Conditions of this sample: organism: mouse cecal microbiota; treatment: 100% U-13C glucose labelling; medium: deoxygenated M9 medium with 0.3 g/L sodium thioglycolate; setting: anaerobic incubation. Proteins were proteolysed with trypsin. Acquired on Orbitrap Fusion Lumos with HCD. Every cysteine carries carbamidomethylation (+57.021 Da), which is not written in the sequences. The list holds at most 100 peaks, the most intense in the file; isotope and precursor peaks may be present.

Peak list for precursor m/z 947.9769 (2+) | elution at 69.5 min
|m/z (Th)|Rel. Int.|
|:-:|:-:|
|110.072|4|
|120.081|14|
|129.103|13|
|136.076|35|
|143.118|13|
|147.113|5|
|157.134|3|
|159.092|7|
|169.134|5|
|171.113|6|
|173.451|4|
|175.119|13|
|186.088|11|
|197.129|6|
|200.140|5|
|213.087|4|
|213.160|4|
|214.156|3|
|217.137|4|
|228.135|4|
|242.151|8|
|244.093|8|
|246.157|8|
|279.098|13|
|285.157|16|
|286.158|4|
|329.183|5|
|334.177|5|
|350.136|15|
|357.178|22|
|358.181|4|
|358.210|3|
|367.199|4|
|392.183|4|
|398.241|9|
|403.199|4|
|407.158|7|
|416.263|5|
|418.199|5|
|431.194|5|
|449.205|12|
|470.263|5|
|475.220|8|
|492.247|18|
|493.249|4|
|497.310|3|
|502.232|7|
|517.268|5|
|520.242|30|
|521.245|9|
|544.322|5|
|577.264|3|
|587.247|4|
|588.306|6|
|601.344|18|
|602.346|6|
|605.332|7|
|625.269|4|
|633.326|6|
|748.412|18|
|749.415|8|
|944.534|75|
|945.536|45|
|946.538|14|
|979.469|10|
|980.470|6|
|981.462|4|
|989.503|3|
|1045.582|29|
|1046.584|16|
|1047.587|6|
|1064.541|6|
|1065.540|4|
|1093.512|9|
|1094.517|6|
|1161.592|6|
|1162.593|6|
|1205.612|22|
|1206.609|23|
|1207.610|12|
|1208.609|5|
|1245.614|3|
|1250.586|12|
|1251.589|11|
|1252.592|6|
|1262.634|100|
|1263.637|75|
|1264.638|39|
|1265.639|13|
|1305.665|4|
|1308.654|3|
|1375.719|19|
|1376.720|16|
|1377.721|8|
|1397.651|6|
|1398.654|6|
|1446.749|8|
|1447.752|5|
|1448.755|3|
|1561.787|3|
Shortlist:
* GLYDAIGCTPVFGGAGIAR 0.99
Modified residues: only the fixed ones | Matched intensity: 76% | Bonds covered: 14 of 18 | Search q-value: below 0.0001 | Measured neutral mass: 1893.939 Da | Stretches of unproven order: G1-L2, P10-V11, G14-A15, G16-I17
Peak identities:
m/z 120.081: Imm-F
m/z 136.076: Imm-Y
m/z 143.118: a2
m/z 169.134: PV-CO internal
m/z 171.113: b2
m/z 175.119: y1
m/z 186.088: GGA internal
m/z 197.129: PV internal
m/z 242.151: AIG internal
m/z 246.157: y2
m/z 279.098: YD internal
m/z 334.177: b3
m/z 350.136: YDA internal
m/z 357.178: DAIG internal
m/z 358.181: DAIG internal iso1
m/z 392.183: LYD internal
m/z 416.263: y4
m/z 431.194: b4-H2O
m/z 449.205: b4
m/z 492.247: a5
m/z 493.249: a5 iso1
m/z 502.232: b5-H2O
m/z 520.242: b5
m/z 521.245: b5 iso1
m/z 544.322: y6
m/z 601.344: y7
m/z 602.346: y7 iso1
m/z 605.332: a6
m/z 633.326: b6
m/z 748.412: y8
m/z 749.415: y8 iso1
m/z 944.534: y10
m/z 945.536: y10 iso1
m/z 946.538: y10 iso2
m/z 1045.582: y11
m/z 1046.584: y11 iso1
m/z 1047.587: y11 iso2
m/z 1205.612: y12
m/z 1206.609: y12 iso1
m/z 1207.610: y12 iso2
m/z 1208.609: y12 iso3
m/z 1245.614: y13-NH3
m/z 1262.634: y13
m/z 1263.637: y13 iso1
m/z 1264.638: y13 iso2
m/z 1265.639: y13 iso3
m/z 1375.719: y14
m/z 1376.720: y14 iso1
m/z 1377.721: y14 iso2
m/z 1446.749: y15
m/z 1447.752: y15 iso1
m/z 1448.755: y15 iso2
m/z 1561.787: y16
Probable co-eluting peptide: VDGEWVINPTFAQMER (2+), giving b5 587.247, y8 979.469, y9 1093.512, y11 1305.665